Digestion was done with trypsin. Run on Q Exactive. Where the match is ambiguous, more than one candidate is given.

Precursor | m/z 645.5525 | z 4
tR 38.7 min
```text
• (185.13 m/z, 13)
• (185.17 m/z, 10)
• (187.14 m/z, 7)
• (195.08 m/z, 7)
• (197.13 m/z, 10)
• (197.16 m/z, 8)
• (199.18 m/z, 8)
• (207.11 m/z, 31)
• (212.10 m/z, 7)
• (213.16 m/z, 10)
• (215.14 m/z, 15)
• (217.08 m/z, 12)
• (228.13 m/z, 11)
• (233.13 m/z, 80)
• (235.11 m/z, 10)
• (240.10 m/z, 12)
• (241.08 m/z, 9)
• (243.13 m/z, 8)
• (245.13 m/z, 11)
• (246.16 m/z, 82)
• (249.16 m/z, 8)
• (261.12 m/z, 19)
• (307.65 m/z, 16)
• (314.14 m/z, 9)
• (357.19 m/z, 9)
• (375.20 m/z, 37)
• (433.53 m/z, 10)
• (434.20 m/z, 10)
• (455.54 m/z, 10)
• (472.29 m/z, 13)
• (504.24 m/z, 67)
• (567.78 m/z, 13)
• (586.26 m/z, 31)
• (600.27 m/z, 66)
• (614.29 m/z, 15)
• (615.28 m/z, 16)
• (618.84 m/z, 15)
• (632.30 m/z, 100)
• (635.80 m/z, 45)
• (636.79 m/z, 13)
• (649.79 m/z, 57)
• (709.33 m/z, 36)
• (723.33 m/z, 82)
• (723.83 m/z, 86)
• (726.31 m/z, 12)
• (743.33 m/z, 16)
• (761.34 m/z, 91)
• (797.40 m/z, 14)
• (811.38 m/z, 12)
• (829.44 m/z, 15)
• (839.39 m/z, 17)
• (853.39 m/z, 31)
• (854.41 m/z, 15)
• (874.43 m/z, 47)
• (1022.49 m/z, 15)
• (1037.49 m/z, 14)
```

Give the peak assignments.
mz,ion
246.16,y2
375.20,y3
504.24,y4
632.30,y5
761.34,y6
874.43,y7
1037.49,y8
567.78,y9(2+)
839.39,y13(2+)
600.27,b9(2+)
649.79,b10(2+)
433.53,b10(3+)
723.33,b11(2+)
853.39,b13(2+)
357.19,y3-18
614.29,y5-18
615.28,y5-17
307.65,y5-18(2+)
743.33,y6-18
187.14,internal IT-28
197.13,internal IT-18
215.14,internal IT
217.08,internal TD
233.13,internal PY-28
243.13,internal LE
245.13,internal FP
261.12,internal PY
723.83,b11(2+) iso1

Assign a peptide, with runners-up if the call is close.
KITDC(cam)FHC(cam)HVFPYLEQEEAR (confidence 99%)

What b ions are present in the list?
b9, b10, b11 and b13.

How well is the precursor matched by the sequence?
The m/z should be 645.5506 in theory, so the error is +2.9 ppm.

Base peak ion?
It is y5 at m/z 632.30: the last 5 residues (QEEAR), charge 1+.

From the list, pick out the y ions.
y2, y3, y4, y5, y6, y7, y8, y9 and y13.